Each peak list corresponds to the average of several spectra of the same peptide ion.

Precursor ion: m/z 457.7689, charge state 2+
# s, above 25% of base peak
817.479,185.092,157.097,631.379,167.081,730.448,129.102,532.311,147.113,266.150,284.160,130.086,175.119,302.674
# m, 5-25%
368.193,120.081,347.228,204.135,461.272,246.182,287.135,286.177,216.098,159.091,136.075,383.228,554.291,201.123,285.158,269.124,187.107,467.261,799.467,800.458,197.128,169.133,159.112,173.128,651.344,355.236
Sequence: PSVVANTVK, probability 0.99
PTMs: none
Molecular formula: C40H71N11O13
Backbone bonds with an ion: 8 of 8
Protein match: Chaperonin GroEL (groEL, P0A6F5)
Protein positions: 462-470
Organism: Escherichia coli
Residues the ladder does not order: none
Peaks accounted for: 147.11 y1 | 246.18 y2 | 347.23 y3 | 461.27 y4 | 532.31 y5 | 631.38 y6 | 730.45 y7 | 817.48 y8 | 185.09 b2 | 284.16 b3 | 383.23 b4 | 129.10 y1-H2O | 130.09 y1-NH3 | 799.47 y8-H2O | 800.46 y8-NH3 | 167.08 b2-H2O | 266.15 b3-H2O | 651.34 b7-H2O | 157.10 a2 | 355.24 a4 | 159.11 internal SV-CO | 173.13 internal TV-CO | 187.11 internal SV | 201.12 internal TV | 216.10 internal NT | 269.12 internal ANT-H2O | 285.16 internal VAN | 286.18 internal SVV | 287.14 internal ANT

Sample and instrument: The sample was sourced from Escherichia coli. The method of fragmentation was HCD.